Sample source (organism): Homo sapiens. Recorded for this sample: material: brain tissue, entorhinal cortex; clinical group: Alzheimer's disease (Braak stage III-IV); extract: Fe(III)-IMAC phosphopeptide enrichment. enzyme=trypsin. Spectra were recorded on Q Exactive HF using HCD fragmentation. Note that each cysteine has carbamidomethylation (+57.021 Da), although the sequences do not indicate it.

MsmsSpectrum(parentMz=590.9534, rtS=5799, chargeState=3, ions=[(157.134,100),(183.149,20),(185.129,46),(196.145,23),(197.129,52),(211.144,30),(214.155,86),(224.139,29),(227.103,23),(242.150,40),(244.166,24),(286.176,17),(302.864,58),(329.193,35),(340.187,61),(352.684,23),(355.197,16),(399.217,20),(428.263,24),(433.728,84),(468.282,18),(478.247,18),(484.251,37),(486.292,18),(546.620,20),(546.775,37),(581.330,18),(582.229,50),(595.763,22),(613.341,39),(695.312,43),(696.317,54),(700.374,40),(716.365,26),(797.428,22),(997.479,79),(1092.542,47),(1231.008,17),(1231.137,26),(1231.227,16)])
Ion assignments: {"y3": 329.193, "y4": 428.263, "y6": 613.341, "y7": 700.374, "y8": 797.428, "y8(2+)": 399.217, "y11(2+)": 595.763, "b2": 242.150, "b5": 581.330, "y9-98(2+)": 433.728, "y11-98": 1092.542, "y11-98(2+)": 546.775, "y14-98(2+)": 716.365, "b2-18": 224.139, "a2": 214.155, "internal PLE": 340.187}
Top candidate: QLPLEPES[Phospho]PSGQVGPR
Estimated confidence: 0.99
Could also be: none in contention
Calculated mass: 1769.8349 Da | Precursor error: +1.9 ppm | Intensity explained: 43% | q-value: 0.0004 | Protein: MAP7 domain-containing protein 1 (MAP7D1, Q3KQU3) | Protein's organism: Homo sapiens | Residues the ladder does not order: Q1-L2, P3-E5, P6-S8, G11-Q12, G14-R16